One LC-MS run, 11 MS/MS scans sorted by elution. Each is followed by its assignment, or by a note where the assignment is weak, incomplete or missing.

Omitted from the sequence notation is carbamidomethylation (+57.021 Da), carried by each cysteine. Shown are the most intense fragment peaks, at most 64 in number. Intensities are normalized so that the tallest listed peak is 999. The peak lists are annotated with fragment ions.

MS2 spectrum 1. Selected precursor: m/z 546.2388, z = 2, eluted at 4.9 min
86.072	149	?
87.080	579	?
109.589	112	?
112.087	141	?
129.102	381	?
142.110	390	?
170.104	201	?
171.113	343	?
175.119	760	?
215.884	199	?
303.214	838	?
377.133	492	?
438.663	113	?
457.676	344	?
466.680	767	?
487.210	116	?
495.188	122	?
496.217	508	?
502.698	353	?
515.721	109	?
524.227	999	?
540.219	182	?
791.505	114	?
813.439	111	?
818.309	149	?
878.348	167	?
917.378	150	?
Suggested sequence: none found

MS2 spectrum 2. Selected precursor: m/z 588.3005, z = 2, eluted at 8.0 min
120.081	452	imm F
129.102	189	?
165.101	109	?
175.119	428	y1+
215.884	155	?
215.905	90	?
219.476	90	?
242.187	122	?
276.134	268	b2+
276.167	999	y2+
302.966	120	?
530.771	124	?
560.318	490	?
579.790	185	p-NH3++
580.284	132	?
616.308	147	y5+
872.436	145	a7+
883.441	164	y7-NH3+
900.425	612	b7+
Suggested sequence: FQQRPNETR
Estimated confidence: 80%
Could also be: anything else (20%)

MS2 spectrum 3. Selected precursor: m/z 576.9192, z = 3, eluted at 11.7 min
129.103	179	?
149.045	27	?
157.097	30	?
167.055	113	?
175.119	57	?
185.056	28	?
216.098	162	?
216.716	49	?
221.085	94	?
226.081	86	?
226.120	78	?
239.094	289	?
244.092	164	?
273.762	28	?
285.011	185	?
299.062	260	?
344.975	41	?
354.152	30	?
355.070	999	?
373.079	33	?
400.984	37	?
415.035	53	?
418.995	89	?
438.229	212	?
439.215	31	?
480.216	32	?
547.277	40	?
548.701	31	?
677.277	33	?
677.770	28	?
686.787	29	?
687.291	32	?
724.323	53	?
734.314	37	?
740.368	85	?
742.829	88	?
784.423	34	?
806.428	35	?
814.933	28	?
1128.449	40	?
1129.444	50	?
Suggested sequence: unassigned

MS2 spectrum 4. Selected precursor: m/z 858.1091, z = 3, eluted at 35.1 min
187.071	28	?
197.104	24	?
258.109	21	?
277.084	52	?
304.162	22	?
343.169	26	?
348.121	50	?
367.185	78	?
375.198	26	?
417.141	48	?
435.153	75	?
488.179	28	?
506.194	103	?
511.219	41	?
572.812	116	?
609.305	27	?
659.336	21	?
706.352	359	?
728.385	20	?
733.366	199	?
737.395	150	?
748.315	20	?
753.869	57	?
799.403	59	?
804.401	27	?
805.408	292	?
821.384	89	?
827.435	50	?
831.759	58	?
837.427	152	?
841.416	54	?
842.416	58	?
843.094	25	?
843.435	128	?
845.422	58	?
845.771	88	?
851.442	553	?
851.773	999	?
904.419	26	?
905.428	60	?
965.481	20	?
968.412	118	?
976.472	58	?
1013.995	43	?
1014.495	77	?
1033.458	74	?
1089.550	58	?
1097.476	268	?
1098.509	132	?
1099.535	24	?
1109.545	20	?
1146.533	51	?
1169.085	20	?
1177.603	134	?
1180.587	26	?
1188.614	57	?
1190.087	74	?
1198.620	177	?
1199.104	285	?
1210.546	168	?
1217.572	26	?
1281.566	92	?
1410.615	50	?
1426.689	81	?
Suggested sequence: not identified
Several fragments fit a peptide of similar m/z: ASM[Oxidation]EALEM[Oxidation]DPSFAER (2+, m/z 858.37): 304.162 (y2+), 375.198 (y3+), 435.153 (b4+), 506.194 (b5+), 706.352 (y6+), 748.315 (b7+), 821.384 (y7+), 968.412 (y8+), 1210.546 (y10+), 1410.615 (y12+)

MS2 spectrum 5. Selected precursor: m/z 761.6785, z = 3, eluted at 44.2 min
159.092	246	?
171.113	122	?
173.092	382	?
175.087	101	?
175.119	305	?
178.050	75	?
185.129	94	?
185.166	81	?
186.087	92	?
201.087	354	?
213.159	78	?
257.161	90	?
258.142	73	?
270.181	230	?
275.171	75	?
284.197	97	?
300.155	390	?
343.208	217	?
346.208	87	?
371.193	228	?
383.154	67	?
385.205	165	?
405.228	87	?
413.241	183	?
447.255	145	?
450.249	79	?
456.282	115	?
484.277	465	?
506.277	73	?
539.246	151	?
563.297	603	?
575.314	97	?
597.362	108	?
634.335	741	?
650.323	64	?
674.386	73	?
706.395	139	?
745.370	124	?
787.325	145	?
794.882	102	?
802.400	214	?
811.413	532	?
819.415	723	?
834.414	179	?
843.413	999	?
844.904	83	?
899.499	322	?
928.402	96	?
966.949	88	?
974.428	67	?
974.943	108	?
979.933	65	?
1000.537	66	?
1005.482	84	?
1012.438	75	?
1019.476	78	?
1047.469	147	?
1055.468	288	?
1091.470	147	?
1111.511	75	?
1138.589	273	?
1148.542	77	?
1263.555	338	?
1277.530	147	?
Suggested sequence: none found
Several fragments fit a peptide of similar m/z: AEVIAIPPGTADM[Oxidation]TPQVQTAQK (3+, m/z 761.39): 201.087 (b2+), 275.171 (y2+), 300.155 (b3+), 346.208 (y3+), 413.241 (b4+), 447.255 (y4+), 484.277 (b5+), 575.314 (y5+), 597.362 (b6+), 674.386 (y6+), 899.499 (y8+), 1000.537 (y9+)

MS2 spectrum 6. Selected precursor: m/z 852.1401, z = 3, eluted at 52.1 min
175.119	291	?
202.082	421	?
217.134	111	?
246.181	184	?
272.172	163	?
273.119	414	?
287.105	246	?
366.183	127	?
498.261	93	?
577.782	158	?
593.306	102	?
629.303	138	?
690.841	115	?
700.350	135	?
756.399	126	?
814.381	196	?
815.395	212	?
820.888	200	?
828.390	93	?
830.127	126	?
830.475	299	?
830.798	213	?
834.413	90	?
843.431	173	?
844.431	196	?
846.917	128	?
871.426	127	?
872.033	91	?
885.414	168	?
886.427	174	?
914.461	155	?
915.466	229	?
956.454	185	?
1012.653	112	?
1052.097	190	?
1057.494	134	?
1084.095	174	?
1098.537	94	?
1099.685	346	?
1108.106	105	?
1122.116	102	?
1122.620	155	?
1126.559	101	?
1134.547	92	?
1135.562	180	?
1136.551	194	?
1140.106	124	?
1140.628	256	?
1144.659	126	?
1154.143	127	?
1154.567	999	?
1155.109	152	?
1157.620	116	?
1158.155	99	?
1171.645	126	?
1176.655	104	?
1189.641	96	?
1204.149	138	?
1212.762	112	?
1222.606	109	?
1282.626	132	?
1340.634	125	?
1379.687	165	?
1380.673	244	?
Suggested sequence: not identified

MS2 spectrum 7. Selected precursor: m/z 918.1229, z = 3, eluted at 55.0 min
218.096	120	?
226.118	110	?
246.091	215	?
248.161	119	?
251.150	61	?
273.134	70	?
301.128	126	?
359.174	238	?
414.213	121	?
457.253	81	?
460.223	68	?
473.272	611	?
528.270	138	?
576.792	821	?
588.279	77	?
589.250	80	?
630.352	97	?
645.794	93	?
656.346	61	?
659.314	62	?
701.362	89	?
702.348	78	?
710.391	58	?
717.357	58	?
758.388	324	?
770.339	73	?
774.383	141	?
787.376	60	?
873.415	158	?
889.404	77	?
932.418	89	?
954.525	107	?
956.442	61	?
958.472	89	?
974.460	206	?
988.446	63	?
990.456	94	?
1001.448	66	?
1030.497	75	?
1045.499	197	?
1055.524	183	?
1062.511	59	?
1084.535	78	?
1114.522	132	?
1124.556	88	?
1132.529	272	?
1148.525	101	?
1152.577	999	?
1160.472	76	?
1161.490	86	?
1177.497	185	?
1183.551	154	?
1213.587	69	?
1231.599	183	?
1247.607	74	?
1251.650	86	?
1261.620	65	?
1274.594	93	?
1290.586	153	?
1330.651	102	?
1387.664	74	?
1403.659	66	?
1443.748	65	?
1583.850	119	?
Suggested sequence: unknown

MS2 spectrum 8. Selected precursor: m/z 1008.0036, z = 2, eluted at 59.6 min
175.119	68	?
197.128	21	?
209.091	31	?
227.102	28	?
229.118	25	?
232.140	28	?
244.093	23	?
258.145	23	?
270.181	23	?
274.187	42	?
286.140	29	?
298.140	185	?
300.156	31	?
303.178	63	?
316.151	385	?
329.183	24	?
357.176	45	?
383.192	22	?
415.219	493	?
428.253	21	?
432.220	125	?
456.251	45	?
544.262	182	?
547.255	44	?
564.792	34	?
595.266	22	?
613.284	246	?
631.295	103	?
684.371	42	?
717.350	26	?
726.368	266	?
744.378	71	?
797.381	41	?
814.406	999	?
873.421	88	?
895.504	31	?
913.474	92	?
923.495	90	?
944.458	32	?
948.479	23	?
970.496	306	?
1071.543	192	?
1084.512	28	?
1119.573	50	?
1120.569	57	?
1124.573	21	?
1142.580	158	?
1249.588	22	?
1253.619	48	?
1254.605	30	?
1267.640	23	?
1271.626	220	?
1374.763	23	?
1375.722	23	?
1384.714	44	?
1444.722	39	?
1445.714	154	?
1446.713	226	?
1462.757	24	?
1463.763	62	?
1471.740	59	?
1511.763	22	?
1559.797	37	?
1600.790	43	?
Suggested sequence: not identified

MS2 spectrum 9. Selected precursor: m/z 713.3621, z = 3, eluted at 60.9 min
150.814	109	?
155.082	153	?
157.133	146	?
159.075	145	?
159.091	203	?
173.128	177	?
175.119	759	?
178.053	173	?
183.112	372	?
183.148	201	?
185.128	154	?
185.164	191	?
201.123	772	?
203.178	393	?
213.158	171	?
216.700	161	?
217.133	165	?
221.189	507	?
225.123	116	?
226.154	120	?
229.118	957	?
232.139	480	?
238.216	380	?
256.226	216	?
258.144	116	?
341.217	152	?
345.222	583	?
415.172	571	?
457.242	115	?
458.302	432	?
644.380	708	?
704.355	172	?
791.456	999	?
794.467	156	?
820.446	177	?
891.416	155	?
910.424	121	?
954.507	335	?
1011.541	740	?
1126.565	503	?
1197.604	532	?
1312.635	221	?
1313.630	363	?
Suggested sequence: unassigned

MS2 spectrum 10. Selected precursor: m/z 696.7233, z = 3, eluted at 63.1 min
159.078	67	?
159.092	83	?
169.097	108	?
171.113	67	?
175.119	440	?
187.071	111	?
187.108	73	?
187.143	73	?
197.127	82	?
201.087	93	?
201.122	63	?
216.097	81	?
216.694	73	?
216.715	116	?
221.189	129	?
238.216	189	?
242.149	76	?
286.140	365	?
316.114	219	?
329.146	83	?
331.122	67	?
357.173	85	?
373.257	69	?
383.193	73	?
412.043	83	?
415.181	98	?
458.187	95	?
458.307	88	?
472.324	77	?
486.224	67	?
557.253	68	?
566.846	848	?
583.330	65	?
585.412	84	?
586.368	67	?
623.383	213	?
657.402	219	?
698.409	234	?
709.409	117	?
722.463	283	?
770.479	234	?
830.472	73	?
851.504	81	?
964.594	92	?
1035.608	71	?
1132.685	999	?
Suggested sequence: unidentified

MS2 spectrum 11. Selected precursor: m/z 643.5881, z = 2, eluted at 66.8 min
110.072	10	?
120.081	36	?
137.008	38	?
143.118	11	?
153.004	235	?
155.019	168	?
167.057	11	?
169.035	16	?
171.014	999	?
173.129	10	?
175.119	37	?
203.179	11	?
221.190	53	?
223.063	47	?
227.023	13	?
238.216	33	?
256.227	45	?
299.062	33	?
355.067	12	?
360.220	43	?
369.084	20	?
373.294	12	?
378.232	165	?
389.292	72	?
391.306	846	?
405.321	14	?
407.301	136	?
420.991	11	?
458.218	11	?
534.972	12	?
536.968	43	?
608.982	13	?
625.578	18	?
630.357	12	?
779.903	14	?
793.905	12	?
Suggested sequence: no reliable match

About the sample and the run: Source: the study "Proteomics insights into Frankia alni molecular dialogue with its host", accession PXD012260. Species sampled: Frankia alni ACN14a. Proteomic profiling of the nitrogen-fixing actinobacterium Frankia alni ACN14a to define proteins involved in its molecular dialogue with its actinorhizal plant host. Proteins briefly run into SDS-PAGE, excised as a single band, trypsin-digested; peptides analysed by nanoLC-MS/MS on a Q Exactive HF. Recorded for this sample: strain: ACN14a. The peptides result from digestion with trypsin.